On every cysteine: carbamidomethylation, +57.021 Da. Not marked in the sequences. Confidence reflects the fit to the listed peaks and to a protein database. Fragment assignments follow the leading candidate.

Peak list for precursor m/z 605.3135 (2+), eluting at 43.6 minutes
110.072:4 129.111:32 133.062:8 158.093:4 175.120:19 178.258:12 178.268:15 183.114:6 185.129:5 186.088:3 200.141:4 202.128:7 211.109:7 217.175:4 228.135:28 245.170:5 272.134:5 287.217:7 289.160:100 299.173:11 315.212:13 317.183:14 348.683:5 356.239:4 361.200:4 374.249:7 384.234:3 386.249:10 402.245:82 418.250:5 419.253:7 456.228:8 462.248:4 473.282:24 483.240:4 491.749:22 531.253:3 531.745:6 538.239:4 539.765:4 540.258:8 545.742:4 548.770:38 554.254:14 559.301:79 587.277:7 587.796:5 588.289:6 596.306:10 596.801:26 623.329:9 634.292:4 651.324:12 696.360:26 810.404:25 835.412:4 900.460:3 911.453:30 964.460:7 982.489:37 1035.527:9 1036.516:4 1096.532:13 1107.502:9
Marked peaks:
m/z 175.120: y1 +R
m/z 361.200: y2 +W
m/z 462.248: y3 +T
m/z 559.301: y4 +P
m/z 696.360: y5 +H
m/z 348.683: y5++
m/z 810.404: y6 +N
m/z 911.453: y7 +T
m/z 456.228: y7++
m/z 982.489: y8 +A
m/z 491.749: y8++
m/z 1096.532: y9 +N
m/z 548.770: y9++
m/z 228.135: b2 +IN
m/z 299.173: b3 +A
m/z 651.324: b6 +TNH
m/z 158.093: y1-NH3
m/z 483.240: y8-NH3++
m/z 539.765: y9-H2O++
m/z 540.258: y9-NH3++
m/z 211.109: b2-NH3
m/z 634.292: b6-NH3
m/z 200.141: a2
m/z 623.329: a6
m/z 596.306: prec-H2O++
m/z 596.801: prec-NH3++
m/z 186.088: NA internal
m/z 110.072: imm. H
Best hit: INATNHPTWR
Conf.: near certain
Modified residues: none
Molecular formula: C53H80N18O15
Error: +6.1 ppm
Matched intensity: 49%
Bond coverage: 9 of 9
Protein: Probable acetyltransferase protein (RHE_CH00161, Q2KDV0)
Residues: 68-77
Taxon: Rhizobium etli

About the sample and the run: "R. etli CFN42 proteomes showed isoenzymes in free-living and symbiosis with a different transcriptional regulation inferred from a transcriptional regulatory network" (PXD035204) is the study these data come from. Sample species: Rhizobium etli CFN 42. The sample: strain: CFN42; material: bacteroids from root nodules; setting: symbiosis with Phaseolus vulgaris; time: 18 days post-inoculation. Proteins were proteolysed with trypsin. How were the spectra acquired? On LTQ, using HCD.